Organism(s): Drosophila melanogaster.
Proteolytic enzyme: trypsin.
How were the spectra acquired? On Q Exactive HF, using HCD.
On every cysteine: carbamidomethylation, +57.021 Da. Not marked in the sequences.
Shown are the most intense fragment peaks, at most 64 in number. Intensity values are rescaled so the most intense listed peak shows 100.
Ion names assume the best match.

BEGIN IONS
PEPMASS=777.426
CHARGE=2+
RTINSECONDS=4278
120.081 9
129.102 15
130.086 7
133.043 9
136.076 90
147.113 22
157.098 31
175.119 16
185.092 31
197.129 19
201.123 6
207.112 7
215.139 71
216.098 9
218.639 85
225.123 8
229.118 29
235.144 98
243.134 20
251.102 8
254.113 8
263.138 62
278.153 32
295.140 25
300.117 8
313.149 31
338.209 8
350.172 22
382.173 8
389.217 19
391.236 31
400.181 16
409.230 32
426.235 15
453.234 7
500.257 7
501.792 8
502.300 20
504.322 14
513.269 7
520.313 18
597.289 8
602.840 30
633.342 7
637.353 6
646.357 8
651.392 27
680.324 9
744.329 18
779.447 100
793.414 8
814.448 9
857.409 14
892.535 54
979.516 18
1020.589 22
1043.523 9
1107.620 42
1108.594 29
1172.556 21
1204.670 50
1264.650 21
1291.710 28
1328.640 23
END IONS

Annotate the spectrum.
- 147.113: y1
- 278.153: y2
- 391.236: y3
- 504.322: y4
- 651.392: y5
- 779.447: y7
- 892.535: y8
- 1020.589: y9
- 1107.620: y10
- 1204.670: y11
- 602.840: y11++
- 1291.710: y12
- 646.357: y12++
- 263.138: b2
- 350.172: b3
- 129.102: y1-H2O
- 130.086: y1-NH3
- 637.353: y12-H2O++
- 235.144: a2
- 157.098: SP-CO internal
- 185.092: SP internal
- 216.098: SQ internal
- 251.102: YS internal
- 295.140: PSQ-H2O internal
- 313.149: PSQ internal
- 389.217: IGAF internal
- 400.181: SPSQ internal
- 426.235: PSQI internal
- 120.081: immonium F
- 136.076: immonium Y

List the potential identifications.
#1 VYSPSQIGAFILMK (high, 99%)
Likely also present: EIIDVSTELGVESVIM(ox)GMPHR (3+, m/z 776.73): y1 175.119, b2 243.134, y3 409.230, y5 597.289, y6 744.329, y7 857.409, y10 1172.556, y12 1328.640